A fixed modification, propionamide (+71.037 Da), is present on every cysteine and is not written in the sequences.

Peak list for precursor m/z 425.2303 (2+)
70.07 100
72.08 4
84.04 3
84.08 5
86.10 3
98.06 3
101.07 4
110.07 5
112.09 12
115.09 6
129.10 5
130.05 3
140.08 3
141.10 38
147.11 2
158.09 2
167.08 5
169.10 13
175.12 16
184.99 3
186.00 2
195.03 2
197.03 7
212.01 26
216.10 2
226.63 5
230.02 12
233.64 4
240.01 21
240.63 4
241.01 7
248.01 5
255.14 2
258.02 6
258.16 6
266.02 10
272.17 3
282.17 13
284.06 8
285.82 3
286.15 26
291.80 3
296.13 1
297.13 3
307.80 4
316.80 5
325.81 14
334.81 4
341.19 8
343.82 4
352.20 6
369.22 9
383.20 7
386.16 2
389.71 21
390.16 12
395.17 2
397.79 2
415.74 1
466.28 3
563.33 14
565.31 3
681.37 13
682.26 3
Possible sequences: {"APPSQPPR": "strong"}
Formula: C37H60N12O11 | Precursor mass error: -5.2 ppm | Share of listed intensity explained: 46% | Bond coverage: 5 of 7 | Protein match: Contactin-1 (CNTN1, Q12860) | Organism: Homo sapiens | Precursor neutral mass: 848.446 Da | Residues the ladder does not order: P3-Q5
Assignments: 70.07 = imm. P, 84.04 = imm. Q-NH3, 101.07 = imm. Q, 112.09 = imm. R-NH3, 141.10 = a2, 158.09 = y1-NH3, 169.10 = b2, 175.12 = y1, 216.10 = internal SQ, 240.63 = y4-NH3++, 255.14 = y2-NH3, 272.17 = y2, 341.19 = y6++, 352.20 = y3-NH3, 369.22 = y3, 389.71 = y7++, 681.37 = y6

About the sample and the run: Organism: Homo sapiens. Recorded for this sample: material: brain tissue, Brodmann area 39; extract: sarkosyl-insoluble fraction; clinical group: corticobasal degeneration. Protease for the digest: trypsin. Spectra from Q Exactive HF, fragmentation method HCD.